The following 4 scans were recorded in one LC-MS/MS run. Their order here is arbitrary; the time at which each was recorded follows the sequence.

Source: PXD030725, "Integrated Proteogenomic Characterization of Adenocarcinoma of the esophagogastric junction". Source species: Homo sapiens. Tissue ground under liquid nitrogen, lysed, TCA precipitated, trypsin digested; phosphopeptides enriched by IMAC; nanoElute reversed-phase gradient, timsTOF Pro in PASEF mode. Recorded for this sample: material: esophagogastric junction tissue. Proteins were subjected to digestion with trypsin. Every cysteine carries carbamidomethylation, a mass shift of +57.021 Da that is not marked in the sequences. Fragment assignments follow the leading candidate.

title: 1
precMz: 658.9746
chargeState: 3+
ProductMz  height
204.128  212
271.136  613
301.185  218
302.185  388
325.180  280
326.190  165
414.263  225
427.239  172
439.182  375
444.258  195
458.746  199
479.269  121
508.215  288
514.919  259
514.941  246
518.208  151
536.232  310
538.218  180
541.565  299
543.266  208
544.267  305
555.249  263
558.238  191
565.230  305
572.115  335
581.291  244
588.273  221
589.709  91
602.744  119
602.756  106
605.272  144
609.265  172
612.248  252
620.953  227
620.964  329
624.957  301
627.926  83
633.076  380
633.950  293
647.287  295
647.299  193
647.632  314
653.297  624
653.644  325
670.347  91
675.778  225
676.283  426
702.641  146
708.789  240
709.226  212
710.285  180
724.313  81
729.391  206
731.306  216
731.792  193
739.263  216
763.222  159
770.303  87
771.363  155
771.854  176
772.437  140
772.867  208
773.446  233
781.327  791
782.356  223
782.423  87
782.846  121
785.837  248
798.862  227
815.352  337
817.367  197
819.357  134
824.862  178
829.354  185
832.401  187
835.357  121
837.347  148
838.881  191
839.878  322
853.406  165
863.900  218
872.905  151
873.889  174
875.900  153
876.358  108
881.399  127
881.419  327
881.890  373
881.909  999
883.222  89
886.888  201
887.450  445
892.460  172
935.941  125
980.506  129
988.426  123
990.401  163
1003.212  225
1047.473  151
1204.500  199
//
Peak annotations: 301.19: y3 | 414.26: y4 | 772.44: y7 | 887.45: y8 | 581.29: y10++ | 771.36: y13++ | 881.40: y15++ | 271.14: b3 | 675.78: b11++ | 724.31: b12++ | 781.33: b13++ | 872.91: y15-NH3++ | 536.23: b9-NH3++ | 829.35: b14-NH3++ | 653.30: prec-NH3+++
Peptide call: NVGYHNEHHDFPNIPGK
How sure: almost certain, 99%
RT (min): 20.8

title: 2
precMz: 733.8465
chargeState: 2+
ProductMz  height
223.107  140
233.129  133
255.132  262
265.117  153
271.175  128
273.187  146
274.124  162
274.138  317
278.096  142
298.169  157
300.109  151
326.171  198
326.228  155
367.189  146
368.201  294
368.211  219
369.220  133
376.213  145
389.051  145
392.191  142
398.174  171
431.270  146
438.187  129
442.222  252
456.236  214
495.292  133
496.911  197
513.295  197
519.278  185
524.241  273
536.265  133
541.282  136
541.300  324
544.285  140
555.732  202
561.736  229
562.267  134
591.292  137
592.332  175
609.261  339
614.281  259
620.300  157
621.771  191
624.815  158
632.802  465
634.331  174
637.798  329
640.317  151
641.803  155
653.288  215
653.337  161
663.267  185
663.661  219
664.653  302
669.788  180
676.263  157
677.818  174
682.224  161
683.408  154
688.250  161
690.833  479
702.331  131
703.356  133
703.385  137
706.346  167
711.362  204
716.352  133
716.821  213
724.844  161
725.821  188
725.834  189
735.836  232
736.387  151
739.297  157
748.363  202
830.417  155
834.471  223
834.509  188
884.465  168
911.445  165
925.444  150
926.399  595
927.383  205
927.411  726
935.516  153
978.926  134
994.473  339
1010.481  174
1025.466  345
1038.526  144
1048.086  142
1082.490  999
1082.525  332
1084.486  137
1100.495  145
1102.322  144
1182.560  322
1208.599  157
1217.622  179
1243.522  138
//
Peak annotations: 524.24: y4 | 653.29: y5 | 926.40: y7 | 1025.47: y8 | 1082.49: y9 | 591.29: y10++ | 641.80: y11++ | 442.22: b5 | 541.30: b6 | 748.36: y6-H2O | 632.80: y11-H2O++ | 925.44: b9-H2O | 724.84: prec-H2O++
Peptide call: SPTVGVCLEYADR
How sure: almost certain, 99%
RT (min): 42.3

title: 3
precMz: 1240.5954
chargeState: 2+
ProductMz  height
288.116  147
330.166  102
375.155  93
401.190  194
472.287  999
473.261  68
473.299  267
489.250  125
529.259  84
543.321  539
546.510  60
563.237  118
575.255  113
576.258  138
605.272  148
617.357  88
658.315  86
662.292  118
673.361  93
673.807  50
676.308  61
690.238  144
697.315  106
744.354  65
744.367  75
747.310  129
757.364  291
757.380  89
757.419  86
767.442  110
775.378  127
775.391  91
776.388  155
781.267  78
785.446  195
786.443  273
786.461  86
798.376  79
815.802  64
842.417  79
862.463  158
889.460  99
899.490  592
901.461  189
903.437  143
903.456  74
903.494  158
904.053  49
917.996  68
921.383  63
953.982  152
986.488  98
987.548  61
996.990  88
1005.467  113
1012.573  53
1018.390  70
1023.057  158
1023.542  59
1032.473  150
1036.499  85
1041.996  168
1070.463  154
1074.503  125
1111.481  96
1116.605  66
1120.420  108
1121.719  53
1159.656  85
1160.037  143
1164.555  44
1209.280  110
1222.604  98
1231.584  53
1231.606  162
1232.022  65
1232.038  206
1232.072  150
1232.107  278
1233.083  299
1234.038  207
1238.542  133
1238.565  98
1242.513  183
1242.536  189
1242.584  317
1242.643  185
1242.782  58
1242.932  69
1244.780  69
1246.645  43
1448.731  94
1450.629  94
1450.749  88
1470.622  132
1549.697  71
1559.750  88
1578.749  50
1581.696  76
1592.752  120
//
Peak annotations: 472.29: y4 | 543.32: y5 | 785.45: y7 | 899.49: y8 | 1012.57: y9 | 1159.66: y10 | 1448.73: y12 | 996.99: y17++ | 288.12: b3 | 575.26: b6 | 676.31: b7 | 775.38: b8 | 903.44: b9 | 1032.47: b10 | 1581.70: b14 | 767.44: y7-H2O | 1559.75: y13-H2O | 757.38: b8-H2O | 1450.63: b13-H2O | 1231.61: prec-H2O++ | 1232.07: prec-NH3++ | 330.17: int. SEI
Peptide call: ASEISSTVQEECFLNLEAPISR
How sure: almost certain, 99%
RT (min): 70.4

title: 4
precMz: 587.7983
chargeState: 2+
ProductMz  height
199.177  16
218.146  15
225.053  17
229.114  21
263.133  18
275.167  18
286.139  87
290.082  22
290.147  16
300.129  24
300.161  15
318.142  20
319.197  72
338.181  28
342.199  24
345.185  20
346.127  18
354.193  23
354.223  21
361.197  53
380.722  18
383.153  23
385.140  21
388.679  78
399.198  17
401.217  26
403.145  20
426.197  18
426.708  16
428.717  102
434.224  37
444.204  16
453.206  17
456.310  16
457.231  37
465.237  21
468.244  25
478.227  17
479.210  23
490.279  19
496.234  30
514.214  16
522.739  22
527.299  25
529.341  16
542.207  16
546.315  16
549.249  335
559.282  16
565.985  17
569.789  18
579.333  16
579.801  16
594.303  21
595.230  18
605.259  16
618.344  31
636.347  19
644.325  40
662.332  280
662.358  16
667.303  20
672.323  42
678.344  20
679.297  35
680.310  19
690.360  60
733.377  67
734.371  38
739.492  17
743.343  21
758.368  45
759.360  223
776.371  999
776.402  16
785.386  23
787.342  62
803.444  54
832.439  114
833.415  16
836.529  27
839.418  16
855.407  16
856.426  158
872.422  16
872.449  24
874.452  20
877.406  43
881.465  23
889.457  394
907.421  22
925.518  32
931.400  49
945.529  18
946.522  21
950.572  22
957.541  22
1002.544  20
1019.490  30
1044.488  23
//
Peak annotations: 218.15: y2 | 319.20: y3 | 434.22: y4 | 549.25: y5 | 662.33: y6 | 776.37: y7 | 889.46: y8 | 1002.54: y9 | 559.28: y10++ | 286.14: b3 | 644.33: y6-H2O | 758.37: y7-H2O | 759.36: y7-NH3 | 872.42: y8-NH3 | 496.23: b5-NH3 | 342.20: int. DLL | 403.15: int. DDTA
Peptide call: GDLLNIDDTAK
How sure: almost certain, 99%
RT (min): 41.0